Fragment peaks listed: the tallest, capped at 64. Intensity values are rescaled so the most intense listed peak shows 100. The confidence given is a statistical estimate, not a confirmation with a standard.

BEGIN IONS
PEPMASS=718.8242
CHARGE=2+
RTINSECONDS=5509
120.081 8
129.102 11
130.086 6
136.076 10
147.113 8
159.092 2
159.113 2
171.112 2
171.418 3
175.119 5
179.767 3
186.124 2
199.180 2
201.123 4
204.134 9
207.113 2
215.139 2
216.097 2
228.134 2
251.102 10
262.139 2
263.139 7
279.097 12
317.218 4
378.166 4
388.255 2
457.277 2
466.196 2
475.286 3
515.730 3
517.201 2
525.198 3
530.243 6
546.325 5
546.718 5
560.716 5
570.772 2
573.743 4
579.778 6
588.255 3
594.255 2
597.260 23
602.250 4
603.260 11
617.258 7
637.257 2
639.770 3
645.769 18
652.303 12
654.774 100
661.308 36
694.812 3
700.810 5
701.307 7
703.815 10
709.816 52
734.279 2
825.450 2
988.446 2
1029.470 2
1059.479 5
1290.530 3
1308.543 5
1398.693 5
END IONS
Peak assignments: 147.113 y1 +K, 204.134 y2 +G, 317.218 y3 +L, 388.255 y4 +A, 475.286 y5 +S, 546.325 y6 +A, 988.446 y9 +QFE(k), 1059.479 y10 +A, 530.243 y10++, 579.778 y11++ +V, 661.308 y12++ +Y, 279.097 b2 +DY, 378.166 b3 +V, 1290.530 b12, 129.102 y1-H2O, 130.086 y1-NH3, 186.124 y2-H2O, 457.277 y5-H2O, 570.772 y11-H2O++, 652.303 y12-H2O++, 251.102 a2, 709.816 precursor-H2O++, 171.112 internal VA, 263.139 internal YV, 120.081 Imm-F, 136.076 Imm-Y
Possible identities:
  DYVAQFEASALGK plus a potassium ion in place of a proton (+37.956 Da), site not determined 0.90
Protein: Apolipoprotein A-I (APOA1, P15497)
Location: 51-63

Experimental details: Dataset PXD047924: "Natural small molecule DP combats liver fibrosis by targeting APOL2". The sample comes from Homo sapiens. Sample details: strain: LX-2; material: hepatic stellate cell lysate (in vitro labeling); comparison: 10 µM DP-PT probe versus 10 µM DP-PT probe plus 50 µM DP. Digestion of the proteins employed trypsin. Fragmentation by HCD; spectra measured on Q Exactive.